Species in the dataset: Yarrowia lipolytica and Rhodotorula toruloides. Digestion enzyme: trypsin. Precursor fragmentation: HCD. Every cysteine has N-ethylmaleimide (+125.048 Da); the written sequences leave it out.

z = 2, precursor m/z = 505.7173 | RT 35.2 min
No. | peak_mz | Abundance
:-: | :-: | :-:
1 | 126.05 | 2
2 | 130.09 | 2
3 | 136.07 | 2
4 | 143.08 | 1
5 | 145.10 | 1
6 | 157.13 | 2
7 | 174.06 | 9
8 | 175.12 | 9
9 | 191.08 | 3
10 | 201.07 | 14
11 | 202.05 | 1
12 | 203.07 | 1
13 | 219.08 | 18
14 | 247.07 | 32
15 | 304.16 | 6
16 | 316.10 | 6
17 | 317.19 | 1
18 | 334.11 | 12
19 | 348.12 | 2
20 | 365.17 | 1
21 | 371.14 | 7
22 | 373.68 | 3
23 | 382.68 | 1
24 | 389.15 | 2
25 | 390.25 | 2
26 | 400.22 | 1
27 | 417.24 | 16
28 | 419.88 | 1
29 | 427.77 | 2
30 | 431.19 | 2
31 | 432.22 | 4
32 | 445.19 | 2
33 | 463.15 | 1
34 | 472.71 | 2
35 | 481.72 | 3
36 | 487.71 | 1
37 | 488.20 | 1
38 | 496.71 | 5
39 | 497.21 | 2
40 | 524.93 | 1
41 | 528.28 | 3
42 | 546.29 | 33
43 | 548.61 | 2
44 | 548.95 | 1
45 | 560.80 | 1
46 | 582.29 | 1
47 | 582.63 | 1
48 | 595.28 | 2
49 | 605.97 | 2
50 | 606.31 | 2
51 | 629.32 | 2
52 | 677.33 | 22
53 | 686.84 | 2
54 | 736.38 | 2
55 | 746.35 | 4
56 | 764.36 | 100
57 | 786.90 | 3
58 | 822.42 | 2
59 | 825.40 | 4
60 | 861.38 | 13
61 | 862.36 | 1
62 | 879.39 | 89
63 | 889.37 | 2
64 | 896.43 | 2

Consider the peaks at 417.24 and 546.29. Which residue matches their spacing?
The gap is 129.05, which matches glutamate (E), residue mass 129.04.

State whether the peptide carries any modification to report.
No, none.

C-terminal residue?
Arginine (R).

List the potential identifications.
MDSMELER
Posterior probability: 0.99

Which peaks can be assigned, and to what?
ion	m/z
y1	175.12
DS internal	203.07
a2	219.08
b2	247.07
y2	304.16
b3-H2O	316.10
b3	334.11
SME internal	348.12
y6-H2O²⁺	373.68
y6²⁺	382.68
y3-NH3	400.22
y3	417.24
y7-H2O²⁺	431.19
DSME internal	463.15
precursor-H2O²⁺	496.71
precursor-NH3²⁺	497.21
y4-H2O	528.28
y4	546.29
y5	677.33
y6-H2O	746.35
y6	764.36
y7-H2O	861.38
y7-NH3	862.36
y7	879.39

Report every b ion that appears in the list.
b2 and b3.